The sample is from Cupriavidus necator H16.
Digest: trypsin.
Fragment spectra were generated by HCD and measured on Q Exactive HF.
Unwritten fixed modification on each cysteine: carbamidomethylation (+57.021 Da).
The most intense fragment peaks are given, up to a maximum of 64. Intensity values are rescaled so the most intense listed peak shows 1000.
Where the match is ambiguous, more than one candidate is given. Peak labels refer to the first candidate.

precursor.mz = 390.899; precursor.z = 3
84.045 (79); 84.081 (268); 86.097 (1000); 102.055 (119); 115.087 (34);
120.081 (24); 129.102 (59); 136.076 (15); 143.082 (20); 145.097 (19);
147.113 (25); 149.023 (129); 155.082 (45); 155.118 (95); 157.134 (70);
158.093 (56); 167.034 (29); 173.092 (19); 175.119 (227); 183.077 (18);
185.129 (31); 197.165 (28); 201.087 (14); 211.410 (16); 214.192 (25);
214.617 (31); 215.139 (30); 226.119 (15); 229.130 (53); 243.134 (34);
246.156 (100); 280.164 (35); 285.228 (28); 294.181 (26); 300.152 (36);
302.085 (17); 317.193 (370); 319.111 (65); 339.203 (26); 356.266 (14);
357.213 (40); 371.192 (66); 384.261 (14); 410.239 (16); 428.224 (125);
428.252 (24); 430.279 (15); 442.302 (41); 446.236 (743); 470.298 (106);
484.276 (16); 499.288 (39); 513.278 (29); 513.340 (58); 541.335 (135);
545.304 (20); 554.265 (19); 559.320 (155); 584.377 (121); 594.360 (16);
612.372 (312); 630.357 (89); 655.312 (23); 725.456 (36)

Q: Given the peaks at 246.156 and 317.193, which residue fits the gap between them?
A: It works out to 71.037, which fits alanine (A) (residue mass 71.037).

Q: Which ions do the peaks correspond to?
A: L/I immonium = 86.10 | y4+ = 446.24 | y3+ = 317.19 | b6+ = 612.37 | K-NH3 immonium = 84.08 | y1+ = 175.12 | y5+ = 559.32 | b5+ = 541.34 | y4-H2O+ = 428.22 | a6+ = 584.38 | E immonium = 102.06 | b4+ = 470.30 | y2+ = 246.16 | y6+ = 630.36 | E-H2O immonium = 84.05 | internal-IA-CO = 157.13 | internal-DIAA = 371.19 | a5+ = 513.34 | y1-NH3+ = 158.09 | y2-NH3+ = 229.13 | a4+ = 442.30 | b3+ = 357.21 | b7+ = 725.46 | y5++ = 280.16 | internal-IE = 243.13 | internal-AA-CO = 115.09 | y4-H2O++ = 214.62 | internal-IA = 185.13 | internal-IE-CO = 215.14 | b3-H2O+ = 339.20 | a2+ = 214.19 | internal-AA = 143.08 | internal-EA-CO = 173.09 | internal-EA-H2O = 183.08 | b6-H2O+ = 594.36 | internal-EA = 201.09

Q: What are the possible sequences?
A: KIDIAAIEAAR (very high)

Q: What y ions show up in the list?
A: y1, y2, y3, y4, y5 and y6.